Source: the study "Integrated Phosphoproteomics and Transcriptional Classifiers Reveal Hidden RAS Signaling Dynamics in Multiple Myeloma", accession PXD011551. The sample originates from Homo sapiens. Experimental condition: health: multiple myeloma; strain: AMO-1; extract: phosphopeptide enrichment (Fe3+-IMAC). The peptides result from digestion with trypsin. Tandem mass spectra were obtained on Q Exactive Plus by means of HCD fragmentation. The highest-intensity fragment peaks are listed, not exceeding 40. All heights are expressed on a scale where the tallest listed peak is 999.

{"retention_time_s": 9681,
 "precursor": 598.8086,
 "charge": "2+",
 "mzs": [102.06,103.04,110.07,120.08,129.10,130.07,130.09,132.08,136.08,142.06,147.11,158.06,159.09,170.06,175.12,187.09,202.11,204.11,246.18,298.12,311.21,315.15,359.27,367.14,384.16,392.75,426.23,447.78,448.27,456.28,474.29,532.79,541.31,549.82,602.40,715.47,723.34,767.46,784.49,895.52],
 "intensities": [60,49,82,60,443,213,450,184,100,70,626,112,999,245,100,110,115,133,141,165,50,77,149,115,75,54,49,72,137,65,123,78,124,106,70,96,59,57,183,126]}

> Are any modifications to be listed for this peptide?
Yes - phosphorylation on S3.

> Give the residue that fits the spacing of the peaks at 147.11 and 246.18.
The spacing comes out at 99.07. That corresponds to valine (V), residue mass 99.07.

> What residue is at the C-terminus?
The residue is lysine (K).

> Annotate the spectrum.
y1-H2O = 129.10, y1-NH3 = 130.09, y1 = 147.11, imm(W) = 159.09, y2 = 246.18, b2-NH3 = 298.12, b2 = 315.15, y3 = 359.27, b3-H3PO4 = 384.16, y7-H3PO4^2+ = 392.75, y4-H2O = 456.28, y4 = 474.29, prec-H3PO4^2+ = 549.82, y6 = 715.47, y7-H3PO4 = 784.49

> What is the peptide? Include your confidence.
WQS(+79.97)LKDLVK, near certain